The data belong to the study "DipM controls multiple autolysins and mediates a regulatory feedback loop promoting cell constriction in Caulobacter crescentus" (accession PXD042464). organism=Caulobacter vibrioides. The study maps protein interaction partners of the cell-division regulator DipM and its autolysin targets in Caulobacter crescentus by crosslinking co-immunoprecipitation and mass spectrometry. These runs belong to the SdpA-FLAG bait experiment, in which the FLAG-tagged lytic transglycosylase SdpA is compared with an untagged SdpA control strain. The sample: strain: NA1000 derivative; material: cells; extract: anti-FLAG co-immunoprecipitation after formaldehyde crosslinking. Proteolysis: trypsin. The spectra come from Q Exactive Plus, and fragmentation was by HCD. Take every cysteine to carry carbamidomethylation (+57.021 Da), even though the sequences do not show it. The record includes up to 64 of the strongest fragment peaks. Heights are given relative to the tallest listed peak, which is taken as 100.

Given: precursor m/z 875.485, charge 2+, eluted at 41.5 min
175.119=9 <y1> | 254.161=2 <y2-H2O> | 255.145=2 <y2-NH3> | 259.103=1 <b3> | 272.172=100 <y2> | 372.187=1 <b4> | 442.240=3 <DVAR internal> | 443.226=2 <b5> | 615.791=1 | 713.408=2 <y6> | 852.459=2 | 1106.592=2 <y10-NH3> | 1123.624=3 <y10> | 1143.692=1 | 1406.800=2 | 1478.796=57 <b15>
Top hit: GSNLALAPVVDVARDPR (90%)
Modified residues: none; Calculated mass: 1748.9533 Da; Intensity explained: 97%; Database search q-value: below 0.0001; Neutral mass: 1748.955 Da